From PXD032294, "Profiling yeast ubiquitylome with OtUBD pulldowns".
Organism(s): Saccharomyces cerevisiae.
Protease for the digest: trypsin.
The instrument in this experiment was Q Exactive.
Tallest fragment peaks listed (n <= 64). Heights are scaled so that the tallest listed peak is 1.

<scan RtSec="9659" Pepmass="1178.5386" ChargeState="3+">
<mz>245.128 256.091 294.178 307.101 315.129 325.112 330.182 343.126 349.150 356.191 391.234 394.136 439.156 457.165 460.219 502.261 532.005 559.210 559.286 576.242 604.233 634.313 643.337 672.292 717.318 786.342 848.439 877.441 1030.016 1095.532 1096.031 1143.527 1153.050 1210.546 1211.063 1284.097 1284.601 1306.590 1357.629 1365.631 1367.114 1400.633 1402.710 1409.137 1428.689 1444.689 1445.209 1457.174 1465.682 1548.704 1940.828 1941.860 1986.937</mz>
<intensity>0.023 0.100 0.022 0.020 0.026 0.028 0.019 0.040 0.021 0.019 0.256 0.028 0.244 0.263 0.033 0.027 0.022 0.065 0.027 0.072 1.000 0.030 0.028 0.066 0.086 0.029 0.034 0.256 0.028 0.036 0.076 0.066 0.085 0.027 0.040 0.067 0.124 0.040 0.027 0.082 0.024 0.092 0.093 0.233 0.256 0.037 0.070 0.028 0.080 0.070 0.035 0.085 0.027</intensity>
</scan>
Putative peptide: (pyro)-QGSSNFISYFDDMSFEHRPSILDGSVNEPFK
Certainty: 99%
Mods: cyclisation to pyroglutamate on the N-terminus | Formula: C158H225N39O52S | Matched intensity: 77% | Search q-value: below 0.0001 | Protein match: Sterol O-acyltransferase 2 (ARE2, P53629) | Protein positions: 114-144 | Taxon: Saccharomyces cerevisiae | Measured neutral mass: 3532.594 Da | Stretches of unproven order: Q1-S3, S14-E16, H17-R18, P19-D23, G24-V26, N27-E28, F30-K31
Explained peaks: b_6 604.23, b_5 457.17, y_3 391.23, y_8 877.44, b_5-H2O 439.16, y_24^2+ 1409.14, y_22^2+ iso1 1284.60, b_3 256.09, y_13 1402.71, y_24-NH3^2+ 1400.63, b_7 717.32, y_20^2+ 1153.05, y_23^2+ 1365.63, y_25^2+ 1465.68, y_19^2+ iso1 1096.03, a_6 576.24, y_22^2+ 1284.10, b_4 343.13, y_19^2+ 1095.53, y_15^2+ 848.44, y_5 634.31, b_8-H2O 786.34, y_25-NH3^2+ 1457.17, b_4-H2O 325.11, y_18^2+ 1030.02, y_21^2+ 1210.55, y_4-H2O 502.26, a_4 315.13, PF internal 245.13, y_2 294.18, SNF internal 349.15